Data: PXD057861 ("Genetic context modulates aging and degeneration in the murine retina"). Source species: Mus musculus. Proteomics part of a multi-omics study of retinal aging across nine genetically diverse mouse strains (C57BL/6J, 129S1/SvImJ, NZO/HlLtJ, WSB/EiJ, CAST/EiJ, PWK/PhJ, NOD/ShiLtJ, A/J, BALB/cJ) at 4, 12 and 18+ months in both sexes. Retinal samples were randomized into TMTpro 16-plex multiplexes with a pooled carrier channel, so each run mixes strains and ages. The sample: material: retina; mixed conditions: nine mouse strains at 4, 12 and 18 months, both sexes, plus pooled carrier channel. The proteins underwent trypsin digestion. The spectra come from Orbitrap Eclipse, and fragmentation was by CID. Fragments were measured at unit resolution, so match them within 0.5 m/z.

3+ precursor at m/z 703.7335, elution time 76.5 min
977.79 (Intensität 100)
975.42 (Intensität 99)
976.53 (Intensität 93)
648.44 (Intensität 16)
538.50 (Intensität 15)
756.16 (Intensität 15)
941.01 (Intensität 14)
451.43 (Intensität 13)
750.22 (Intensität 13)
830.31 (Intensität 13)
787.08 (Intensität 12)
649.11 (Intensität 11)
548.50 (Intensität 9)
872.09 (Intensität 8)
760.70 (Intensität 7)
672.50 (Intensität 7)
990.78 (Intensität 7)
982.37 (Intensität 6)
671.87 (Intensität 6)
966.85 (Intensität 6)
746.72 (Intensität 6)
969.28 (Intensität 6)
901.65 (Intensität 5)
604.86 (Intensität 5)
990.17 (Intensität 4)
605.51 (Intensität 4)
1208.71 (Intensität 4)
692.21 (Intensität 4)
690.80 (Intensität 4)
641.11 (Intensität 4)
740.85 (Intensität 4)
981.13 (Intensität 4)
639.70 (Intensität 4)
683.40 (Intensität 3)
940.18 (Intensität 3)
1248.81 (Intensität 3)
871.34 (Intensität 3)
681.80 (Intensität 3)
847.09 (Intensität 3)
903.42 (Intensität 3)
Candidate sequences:
#1 (tmtpro)-ITRQEFESIYSK(tmtpro) (high)
Molecular formula: C83[13C]14H155N19[15N]4O28 | Calculated monoisotopic mass: 2108.1763 Da | Precursor mass error: +1.1 ppm | Matched intensity: 14% | Cleavages seen: 4 of 11 | Protein: Recoverin (Rcvrn, P34057) | Location: 44-55 | Protein's organism: Mus musculus | Neutral mass: 2108.179 Da
Ion assignments: 451.43 y1 +K(tmtpro); 538.50 y2 +S; 901.65 y5 +SIY; 1208.71 b7; 604.86 b7++; 648.44 b8++ +S; 830.31 b11++ +IYS; 683.40 y3-H2O